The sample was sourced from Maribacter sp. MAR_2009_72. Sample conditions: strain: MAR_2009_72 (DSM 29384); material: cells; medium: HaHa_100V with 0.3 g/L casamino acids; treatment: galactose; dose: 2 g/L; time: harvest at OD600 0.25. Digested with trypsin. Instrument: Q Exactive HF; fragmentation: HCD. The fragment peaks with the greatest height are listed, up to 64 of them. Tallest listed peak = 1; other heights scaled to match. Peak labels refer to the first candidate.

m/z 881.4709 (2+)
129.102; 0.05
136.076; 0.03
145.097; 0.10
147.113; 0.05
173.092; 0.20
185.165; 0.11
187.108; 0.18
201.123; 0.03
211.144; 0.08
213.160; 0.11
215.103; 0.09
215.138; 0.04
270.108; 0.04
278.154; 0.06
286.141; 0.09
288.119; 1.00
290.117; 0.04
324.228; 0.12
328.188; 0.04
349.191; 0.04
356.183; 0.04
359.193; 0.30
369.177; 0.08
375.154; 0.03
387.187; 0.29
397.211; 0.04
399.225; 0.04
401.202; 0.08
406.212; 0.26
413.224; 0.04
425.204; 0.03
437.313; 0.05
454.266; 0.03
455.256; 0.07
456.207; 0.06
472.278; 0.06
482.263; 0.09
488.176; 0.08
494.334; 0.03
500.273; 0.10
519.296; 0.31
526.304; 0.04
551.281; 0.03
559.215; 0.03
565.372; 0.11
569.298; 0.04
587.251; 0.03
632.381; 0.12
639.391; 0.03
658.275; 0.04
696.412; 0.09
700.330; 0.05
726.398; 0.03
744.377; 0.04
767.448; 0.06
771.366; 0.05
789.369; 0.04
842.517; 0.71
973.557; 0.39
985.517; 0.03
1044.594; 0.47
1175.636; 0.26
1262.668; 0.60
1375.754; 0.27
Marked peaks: 129.102 = y1-H2O; 145.097 = a2; 147.113 = y1; 173.092 = b2; 185.165 = internal VL-CO; 187.108 = internal DV-CO; 201.123 = internal LS; 211.144 = internal PL; 213.160 = internal VL; 215.103 = internal DV; 270.108 = b3-H2O; 278.154 = y2; 286.141 = internal ADV; 288.119 = b3; 290.117 = internal SMA; 324.228 = internal PLI; 328.188 = internal DVL; 349.191 = y3; 359.193 = a4; 369.177 = b4-H2O; 387.187 = b4; 399.225 = internal ADVL; 406.212 = y4; 413.224 = internal AMPL; 437.313 = internal PLIL; 472.278 = a5; 482.263 = b5-H2O; 494.334 = internal PLILG; 500.273 = b5; 519.296 = y5; 565.372 = internal PLILGA; 569.298 = b6-H2O; 632.381 = y6; 700.330 = b7-H2O; 771.366 = b8-H2O; 842.517 = y8; 973.557 = y9; 1044.594 = y10; 1175.636 = y11; 1262.668 = y12; 1375.754 = y13
Match: TADVLSMAMPLILGAMK (confidence 85%); or TADVLSMAMPLLLGAMK (confidence 15%)
PTMs: none
Calculated mass: 1760.9239 Da
Backbone bonds with an ion: 14 of 16
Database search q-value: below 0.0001
Residues whose order the peaks leave open: T1-A2, P10-L11